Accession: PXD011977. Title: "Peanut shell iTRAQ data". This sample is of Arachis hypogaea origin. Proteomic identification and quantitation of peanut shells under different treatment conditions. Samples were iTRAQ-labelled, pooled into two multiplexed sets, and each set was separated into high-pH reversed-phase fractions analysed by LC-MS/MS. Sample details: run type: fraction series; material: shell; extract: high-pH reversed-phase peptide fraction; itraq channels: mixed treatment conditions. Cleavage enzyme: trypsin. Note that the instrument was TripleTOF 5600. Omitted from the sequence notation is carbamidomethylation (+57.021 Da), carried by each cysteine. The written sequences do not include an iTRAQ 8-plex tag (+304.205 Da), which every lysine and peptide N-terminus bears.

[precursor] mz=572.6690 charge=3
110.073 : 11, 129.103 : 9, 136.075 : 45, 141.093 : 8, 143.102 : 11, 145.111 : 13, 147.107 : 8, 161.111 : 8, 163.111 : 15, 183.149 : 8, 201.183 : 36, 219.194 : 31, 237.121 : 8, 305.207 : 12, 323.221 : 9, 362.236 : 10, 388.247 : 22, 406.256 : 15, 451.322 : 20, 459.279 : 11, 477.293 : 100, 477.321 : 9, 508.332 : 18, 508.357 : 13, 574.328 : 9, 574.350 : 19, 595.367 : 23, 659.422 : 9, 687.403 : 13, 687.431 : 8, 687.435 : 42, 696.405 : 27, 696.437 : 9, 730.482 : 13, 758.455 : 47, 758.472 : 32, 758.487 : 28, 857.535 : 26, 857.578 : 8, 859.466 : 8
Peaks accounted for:
451.322  y1 +K
508.332  y2 +G
595.367  y3 +S
696.405  y4 +T
859.466  y5 +Y
406.256  b1 +T
477.293  b2 +A
574.350  b3 +P
687.435  b4 +I
758.472  b5 +A
857.535  b6 +V
459.279  b2-H2O
136.075  Imm-Y
Hits: {"TAPIAVYTSGK": 0.99}
Precursor error: -13.2 ppm; Matched intensity: 50%; Bond coverage: 10 of 10; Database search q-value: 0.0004